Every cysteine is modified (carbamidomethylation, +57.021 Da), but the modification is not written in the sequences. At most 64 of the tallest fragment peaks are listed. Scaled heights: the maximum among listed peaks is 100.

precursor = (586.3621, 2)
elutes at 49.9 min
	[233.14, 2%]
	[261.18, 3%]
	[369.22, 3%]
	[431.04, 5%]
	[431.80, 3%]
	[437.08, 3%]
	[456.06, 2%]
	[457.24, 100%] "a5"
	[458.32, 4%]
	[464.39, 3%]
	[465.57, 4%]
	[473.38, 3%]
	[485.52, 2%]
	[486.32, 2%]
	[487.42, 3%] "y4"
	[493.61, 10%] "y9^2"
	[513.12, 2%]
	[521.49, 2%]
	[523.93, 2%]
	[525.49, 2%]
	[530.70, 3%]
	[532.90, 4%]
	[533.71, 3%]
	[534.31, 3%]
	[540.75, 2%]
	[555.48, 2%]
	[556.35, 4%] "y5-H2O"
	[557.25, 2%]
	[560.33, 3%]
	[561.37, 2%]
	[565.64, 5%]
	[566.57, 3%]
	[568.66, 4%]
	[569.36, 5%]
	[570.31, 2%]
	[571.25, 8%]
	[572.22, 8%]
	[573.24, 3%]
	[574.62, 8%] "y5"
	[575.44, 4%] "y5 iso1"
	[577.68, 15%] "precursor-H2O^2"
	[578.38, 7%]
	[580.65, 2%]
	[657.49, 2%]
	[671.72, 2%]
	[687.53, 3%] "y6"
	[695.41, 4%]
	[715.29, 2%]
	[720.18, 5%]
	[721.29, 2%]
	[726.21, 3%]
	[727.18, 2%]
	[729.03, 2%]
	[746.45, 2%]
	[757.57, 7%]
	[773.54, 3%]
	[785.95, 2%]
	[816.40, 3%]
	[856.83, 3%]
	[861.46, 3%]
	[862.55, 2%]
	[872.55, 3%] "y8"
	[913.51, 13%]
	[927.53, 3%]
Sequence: DALGKLSAKIR - 90%
PTMs: none | Elemental formula: C51H94N16O15 | Monoisotopic mass: 1170.7085 Da | Neutral mass: 1170.710 Da | Residues the ladder does not order: D1-A2, G4-K5, A8-R11

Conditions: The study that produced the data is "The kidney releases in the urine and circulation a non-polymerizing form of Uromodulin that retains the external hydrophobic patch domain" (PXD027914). Sample source (organism): Homo sapiens. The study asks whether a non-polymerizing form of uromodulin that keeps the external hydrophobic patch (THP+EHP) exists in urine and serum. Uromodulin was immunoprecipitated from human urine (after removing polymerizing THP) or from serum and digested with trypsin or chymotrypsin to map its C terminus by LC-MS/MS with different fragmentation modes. Recorded for this sample: method: Orbitrap Fusion Lumos, trypsin digest, CID. Proteins were digested with trypsin. Fragmentation by CID. Fragment tolerance: 0.5 m/z.